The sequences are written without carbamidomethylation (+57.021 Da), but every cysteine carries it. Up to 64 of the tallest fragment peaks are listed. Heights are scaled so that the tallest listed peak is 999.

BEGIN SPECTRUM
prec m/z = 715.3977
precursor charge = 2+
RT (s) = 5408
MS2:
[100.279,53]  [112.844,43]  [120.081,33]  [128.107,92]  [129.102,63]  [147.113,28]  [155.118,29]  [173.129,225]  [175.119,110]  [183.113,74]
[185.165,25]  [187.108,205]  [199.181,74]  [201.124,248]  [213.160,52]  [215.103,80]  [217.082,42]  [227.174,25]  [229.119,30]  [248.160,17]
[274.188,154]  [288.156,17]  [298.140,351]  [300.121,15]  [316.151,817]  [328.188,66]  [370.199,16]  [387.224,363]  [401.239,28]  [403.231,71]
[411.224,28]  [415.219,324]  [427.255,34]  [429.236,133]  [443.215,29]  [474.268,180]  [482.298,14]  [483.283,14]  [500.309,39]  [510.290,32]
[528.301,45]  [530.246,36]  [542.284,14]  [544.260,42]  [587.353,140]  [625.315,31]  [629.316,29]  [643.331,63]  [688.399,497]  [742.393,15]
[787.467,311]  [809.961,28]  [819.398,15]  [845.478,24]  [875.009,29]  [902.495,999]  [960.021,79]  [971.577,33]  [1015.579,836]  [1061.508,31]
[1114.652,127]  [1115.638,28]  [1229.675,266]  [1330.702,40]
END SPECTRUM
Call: VTDVIDVTIAEVR (prob. 0.99)
Formula: C62H108N16O22 | Monoisotopic mass: 1428.7824 Da | Mass error: -1.1 ppm | Intensity explained: 88% | Bonds covered: 11 of 12 | From protein: Exoribonuclease 2 (rnb, Q8X7D6) | Taxon: Escherichia coli | Observed mass: 1428.781 Da
Marked peaks: 902.50 y8+; 1015.58 y9+; 316.15 b3+; 688.40 y6+; 387.22 a4+; 298.14 b3-H2O+; 415.22 b4+; 787.47 y7+; 1229.68 y11+; 201.12 b2+; 173.13 a2+; 187.11 int(DV-CO); 474.27 y4+; 274.19 y2+; 587.35 y5+; 429.24 int(TDVI); 1114.65 y10+; 175.12 y1+; 215.10 int(DV); 183.11 b2-H2O+; 403.23 y3+; 328.19 int(DVI); 643.33 b6+; 213.16 int(VI); 528.30 b5+; 217.08 int(TD); 500.31 a5+; 427.26 int(VIDV); 510.29 b5-H2O+; 625.32 b6-H2O+; 229.12 int(ID); 443.22 int(DVID); 185.17 int(VI-CO); 288.16 a3+; 742.39 b7+

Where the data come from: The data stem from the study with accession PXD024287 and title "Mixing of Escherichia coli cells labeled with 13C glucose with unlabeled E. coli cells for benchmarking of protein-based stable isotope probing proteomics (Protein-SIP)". Taxon: Escherichia coli. The peptides come from proteins digested with trypsin. Instrument used: Q Exactive Plus. Fragmentation used: HCD.